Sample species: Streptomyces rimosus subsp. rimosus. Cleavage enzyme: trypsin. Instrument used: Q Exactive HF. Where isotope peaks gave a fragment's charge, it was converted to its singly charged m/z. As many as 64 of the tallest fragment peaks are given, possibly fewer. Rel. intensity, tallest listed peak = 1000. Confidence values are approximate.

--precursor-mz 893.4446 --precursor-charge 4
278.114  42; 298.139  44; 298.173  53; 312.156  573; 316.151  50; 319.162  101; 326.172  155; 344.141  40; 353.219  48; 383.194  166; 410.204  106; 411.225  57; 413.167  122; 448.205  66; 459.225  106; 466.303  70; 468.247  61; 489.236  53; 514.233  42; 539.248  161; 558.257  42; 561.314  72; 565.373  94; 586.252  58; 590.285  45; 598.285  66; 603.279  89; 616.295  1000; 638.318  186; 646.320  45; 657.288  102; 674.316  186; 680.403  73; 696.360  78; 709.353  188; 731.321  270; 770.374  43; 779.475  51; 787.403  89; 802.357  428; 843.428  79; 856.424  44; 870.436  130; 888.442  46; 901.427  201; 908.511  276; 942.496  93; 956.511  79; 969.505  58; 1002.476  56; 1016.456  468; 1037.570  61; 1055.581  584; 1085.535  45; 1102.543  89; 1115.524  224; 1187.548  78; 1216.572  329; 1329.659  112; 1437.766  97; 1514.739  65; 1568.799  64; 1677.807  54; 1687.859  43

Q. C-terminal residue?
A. Residue: lysine (K).

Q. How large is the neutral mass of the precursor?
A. The m/z less the proton mass (1.00728), all multiplied by 4, is 3569.749 Da.

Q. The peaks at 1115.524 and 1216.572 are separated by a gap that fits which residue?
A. That is a gap of 101.048, so it matches threonine (T) (residue mass 101.048).

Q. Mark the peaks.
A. 319.162 = y3+ +DGK, 448.205 = y4+ +E, 616.295 = y6+ +PA, 731.321 = y7+ +D, 802.357 = y8+ +A, 901.427 = y9+ +V, 1016.456 = y10+ +D, 1115.524 = y11+ +V, 1216.572 = y12+ +T, 1329.659 = y13+ +L, 1514.739 = y15+ +NA, 1677.807 = y16+ +Y, 466.303 = b5+, 565.373 = b6+ +V, 680.403 = b7+ +D, 779.475 = b8+ +V, 908.511 = b9+ +E, 1055.581 = b10+ +F, 1437.766 = b14+, 1568.799 = b15+ +M, 598.285 = y6-H2O+, 1037.570 = b10-H2O+, 278.114 = internal YN, 298.139 = internal PAE, 312.156 = internal PVD, 316.151 = internal TVD, 326.172 = internal PDI, 353.219 = internal GPVV, 383.194 = internal PVDA, 411.225 = internal PVVD, 413.167 = internal DPAE, 459.225 = internal FPVD, 489.236 = internal PDIY, 514.233 = internal PVDAM, 603.279 = internal PDIYN, 674.316 = internal PDIYNA

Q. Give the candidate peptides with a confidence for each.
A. VIGPVVDVEFPVDAMPDIYNALTVDVADPAEDGK (near certain)